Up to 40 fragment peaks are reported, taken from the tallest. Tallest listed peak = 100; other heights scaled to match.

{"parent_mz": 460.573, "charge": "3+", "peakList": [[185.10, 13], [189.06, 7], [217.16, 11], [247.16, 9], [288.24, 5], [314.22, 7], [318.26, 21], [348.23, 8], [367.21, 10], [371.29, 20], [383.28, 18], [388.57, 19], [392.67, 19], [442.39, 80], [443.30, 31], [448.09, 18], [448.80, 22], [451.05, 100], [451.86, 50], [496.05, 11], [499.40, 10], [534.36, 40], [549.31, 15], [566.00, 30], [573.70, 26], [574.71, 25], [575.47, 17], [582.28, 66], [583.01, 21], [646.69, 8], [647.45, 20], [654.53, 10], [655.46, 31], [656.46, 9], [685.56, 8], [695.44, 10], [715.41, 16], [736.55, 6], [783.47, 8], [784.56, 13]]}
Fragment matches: 185.10: y1 +R(+10); 371.29: y3 +VS; 534.36: y4 +Y; 647.45: y5 +L; 784.56: y6 +H; 392.67: y6++; 582.28: y9++ +NEK(+8); 217.16: b2 +SE; 367.21: b6++; 314.22: b3-NH3; 715.41: b6-H2O; 189.06: a2
Shortlist: {"SENEK(+8)HLYVSR(+10)": "99%"}
Elemental formula: C46[13C]12H92N12[15N]6O20
Monoisotopic mass: 1378.6960 Da
Share of listed intensity explained: 28%
Bond coverage: 6 of 10
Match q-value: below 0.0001
Protein match: DAHP synthetase-chorismate mutase (NWMN_1630, A0A0H3K927)
Residues: 87-97

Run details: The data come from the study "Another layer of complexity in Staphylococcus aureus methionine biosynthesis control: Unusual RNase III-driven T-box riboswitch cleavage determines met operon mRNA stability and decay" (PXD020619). The sample analysed here came from Staphylococcus aureus subsp. aureus str. Newman. Experimental condition: strain: Newman; material: cells; medium: chemically defined medium without methionine; treatment: methionine addition after methionine deprivation; dose: 10 mM methionine. For digestion, trypsin was used. Fragments were measured at unit resolution, so match them within 0.5 m/z.